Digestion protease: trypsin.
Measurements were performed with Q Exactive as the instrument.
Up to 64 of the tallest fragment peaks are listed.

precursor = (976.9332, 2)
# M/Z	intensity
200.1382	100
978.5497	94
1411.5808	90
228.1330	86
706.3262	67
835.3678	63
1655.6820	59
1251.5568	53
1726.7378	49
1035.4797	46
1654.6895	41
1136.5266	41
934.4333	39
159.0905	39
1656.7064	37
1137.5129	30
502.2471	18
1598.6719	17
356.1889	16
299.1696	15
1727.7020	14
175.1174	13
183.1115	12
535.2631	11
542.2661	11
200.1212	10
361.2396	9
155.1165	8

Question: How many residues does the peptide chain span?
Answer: Residue count: 18.

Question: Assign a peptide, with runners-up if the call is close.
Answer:
  NIAGWC[Carbamidomethyl]DTTVEGNSMAAR 99%

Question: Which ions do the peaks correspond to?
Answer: [(175.12, "y1 +R"), (535.26, "y5"), (706.33, "y7 +GN"), (835.37, "y8 +E"), (934.43, "y9 +V"), (1035.48, "y10 +T"), (1136.53, "y11 +T"), (1251.56, "y12 +D"), (1411.58, "y13 +C[Carbamidomethyl]"), (1654.69, "y15 +GW"), (228.13, "b2 +NI"), (299.17, "b3 +A"), (356.19, "b4 +G"), (542.27, "b5 +W"), (200.14, "a2"), (159.09, "immonium W"), (1655.68, "y15 isotope")]

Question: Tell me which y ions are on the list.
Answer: y1, y5, y7, y8, y9, y10, y11, y12, y13 and y15.

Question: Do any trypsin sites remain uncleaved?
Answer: There are none.

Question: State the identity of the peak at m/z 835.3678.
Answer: Peak at m/z 835.3678, assigned y8: the last 8 residues (EGNSMAAR), charge 1+.